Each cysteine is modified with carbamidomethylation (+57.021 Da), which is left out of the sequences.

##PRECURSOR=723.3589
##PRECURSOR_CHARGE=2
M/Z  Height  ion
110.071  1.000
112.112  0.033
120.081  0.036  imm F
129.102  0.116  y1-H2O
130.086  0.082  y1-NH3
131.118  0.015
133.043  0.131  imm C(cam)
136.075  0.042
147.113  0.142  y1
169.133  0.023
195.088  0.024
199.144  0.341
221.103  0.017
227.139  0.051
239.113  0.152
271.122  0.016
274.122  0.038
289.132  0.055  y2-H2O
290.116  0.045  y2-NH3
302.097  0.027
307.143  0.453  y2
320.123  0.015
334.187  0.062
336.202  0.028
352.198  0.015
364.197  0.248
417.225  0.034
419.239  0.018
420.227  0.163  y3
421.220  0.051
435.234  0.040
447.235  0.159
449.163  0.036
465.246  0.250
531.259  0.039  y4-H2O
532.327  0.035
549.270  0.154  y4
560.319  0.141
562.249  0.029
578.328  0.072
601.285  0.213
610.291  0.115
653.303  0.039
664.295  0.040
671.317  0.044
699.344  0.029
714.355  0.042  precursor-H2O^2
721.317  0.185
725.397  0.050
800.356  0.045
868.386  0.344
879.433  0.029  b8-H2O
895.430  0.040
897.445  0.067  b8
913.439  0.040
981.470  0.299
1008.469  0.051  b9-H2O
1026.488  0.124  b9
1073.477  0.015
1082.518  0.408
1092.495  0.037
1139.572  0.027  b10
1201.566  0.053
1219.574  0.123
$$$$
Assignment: KTSFANFTEICK (confidence 90%)
Modified residues: only the fixed ones | Chemical formula: C64H100N16O20S | Monoisotopic mass: 1444.7021 Da | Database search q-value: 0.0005 | Precursor neutral mass: 1444.703 Da

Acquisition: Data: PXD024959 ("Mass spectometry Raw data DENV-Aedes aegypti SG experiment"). The study covers Aedes aegypti and Dengue virus. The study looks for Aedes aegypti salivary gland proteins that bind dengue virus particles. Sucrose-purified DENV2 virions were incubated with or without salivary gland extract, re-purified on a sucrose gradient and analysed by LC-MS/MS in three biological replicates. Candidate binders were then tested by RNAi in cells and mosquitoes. The enzyme used for digestion was trypsin.